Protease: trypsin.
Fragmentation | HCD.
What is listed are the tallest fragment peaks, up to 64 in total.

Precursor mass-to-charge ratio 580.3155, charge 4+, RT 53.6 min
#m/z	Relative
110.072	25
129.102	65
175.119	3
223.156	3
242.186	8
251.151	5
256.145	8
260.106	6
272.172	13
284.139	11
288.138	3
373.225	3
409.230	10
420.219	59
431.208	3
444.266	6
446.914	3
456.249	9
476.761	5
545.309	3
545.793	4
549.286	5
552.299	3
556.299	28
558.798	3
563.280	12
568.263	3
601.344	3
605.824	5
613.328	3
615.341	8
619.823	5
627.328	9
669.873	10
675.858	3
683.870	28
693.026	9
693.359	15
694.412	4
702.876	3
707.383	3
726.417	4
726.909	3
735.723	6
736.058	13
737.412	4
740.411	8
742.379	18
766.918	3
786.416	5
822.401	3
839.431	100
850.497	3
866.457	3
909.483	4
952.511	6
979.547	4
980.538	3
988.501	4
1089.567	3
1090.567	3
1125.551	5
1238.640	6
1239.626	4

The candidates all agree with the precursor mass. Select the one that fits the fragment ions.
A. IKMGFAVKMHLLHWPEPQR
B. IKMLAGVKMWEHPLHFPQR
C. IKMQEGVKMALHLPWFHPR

Result: C, IKMQEGVKMALHLPWFHPR. A count of matched b and y ions gives 6 for A, 5 for B and 23 for C.

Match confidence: almost certain
Annotation:
y1	175.119
y2	272.172
y3	409.230
y4	556.299
y5	742.379
y6	839.431
y6 2+	420.219
y7	952.511
y7 2+	476.761
y8	1089.567
y11 2+	702.876
y12 2+	766.918
y15 2+	909.483
y17 3+	693.026
y18 3+	735.723
b2	242.186
b3	373.225
b7	786.416
b10 2+	558.798
b11 2+	615.341
b12 2+	683.870
b12 3+	456.249
b13 2+	740.411
y6-NH3	822.401
internal-LH-CO	223.156
internal-LH	251.151
internal-PW-CO	256.145
internal-MQ	260.106
internal-PW	284.139
internal-PWF	431.208
internal-KMAL	444.266
internal-PWFH	568.263
imm. H	110.072
y17 3+ M+1	693.359
y18 3+ M+1	736.058
y8 M+1	1090.567